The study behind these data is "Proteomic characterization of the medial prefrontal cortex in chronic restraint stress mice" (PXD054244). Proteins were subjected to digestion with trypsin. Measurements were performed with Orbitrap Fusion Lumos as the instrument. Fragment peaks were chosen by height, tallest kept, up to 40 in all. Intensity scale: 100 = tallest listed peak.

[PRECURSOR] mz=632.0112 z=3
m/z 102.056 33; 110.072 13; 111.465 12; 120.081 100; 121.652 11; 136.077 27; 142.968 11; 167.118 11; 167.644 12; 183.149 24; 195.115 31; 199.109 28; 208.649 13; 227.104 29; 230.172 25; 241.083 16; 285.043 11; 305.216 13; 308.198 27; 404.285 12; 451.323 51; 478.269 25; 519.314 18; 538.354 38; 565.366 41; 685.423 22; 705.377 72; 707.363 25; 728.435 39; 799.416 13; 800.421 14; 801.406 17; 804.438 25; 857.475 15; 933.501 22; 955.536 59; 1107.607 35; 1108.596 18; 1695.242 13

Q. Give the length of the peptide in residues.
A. It contains 11 residues.

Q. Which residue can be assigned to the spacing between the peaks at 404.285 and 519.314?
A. The observed gap, 115.029, agrees with the residue mass of aspartate (D), 115.027.

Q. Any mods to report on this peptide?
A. Yes, a TMTpro tag on the N-terminus and a TMTpro tag on K11.

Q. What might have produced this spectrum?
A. [TMTpro]-VDEGVEEFFSK[TMTpro]
Confidence: 99%

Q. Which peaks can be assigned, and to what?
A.
  102.056 E immonium
  120.081 F immonium
  305.216 cleaved tag
  404.285 b1
  451.323 y1
  519.314 b2
  538.354 y2
  685.423 y3
  705.377 b4
  804.438 b5
  933.501 b6

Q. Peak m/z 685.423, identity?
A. m/z 685.423 is identified as y3, representing the last 3 residues (FSK), charge 1+.

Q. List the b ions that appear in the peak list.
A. b1, b2, b4, b5 and b6.

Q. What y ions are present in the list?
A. y1, y2 and y3.